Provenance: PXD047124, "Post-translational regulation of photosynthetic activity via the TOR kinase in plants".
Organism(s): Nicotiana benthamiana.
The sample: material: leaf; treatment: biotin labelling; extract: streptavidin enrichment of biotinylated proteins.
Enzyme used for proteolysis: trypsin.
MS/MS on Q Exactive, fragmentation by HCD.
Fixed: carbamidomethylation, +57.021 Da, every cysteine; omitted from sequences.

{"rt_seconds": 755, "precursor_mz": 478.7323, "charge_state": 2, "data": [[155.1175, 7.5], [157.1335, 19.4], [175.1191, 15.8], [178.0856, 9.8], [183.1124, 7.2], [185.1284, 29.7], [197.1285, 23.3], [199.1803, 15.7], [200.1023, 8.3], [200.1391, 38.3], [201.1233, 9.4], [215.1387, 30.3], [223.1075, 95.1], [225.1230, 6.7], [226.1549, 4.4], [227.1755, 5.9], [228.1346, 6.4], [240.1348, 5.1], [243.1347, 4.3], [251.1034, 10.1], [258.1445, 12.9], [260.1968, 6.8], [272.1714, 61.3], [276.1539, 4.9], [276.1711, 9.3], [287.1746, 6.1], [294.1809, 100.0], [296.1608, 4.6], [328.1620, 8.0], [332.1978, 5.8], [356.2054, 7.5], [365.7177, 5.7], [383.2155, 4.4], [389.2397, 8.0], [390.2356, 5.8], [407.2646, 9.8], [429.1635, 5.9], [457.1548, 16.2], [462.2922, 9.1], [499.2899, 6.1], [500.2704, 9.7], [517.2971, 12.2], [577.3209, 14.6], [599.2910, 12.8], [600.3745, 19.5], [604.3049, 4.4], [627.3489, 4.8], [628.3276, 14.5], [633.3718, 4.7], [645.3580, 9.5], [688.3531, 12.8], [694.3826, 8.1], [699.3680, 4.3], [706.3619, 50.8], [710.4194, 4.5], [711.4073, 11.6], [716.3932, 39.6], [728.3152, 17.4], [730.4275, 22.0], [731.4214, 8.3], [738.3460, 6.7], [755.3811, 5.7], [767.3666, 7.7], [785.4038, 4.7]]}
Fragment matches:
223.1075: a2
251.1034: b2
260.1968: y2
462.2922: y4
577.3209: y5
688.3531: y6-H2O
706.3619: y6
Matches:
  SYEDTTLK, probability 95%
Modifications: none | Elemental formula: C41H65N9O17 | Calculated monoisotopic mass: 955.4498 Da | Bonds covered: 4 of 7 | Order not shown by the fragments: S1-Y2, L7-K8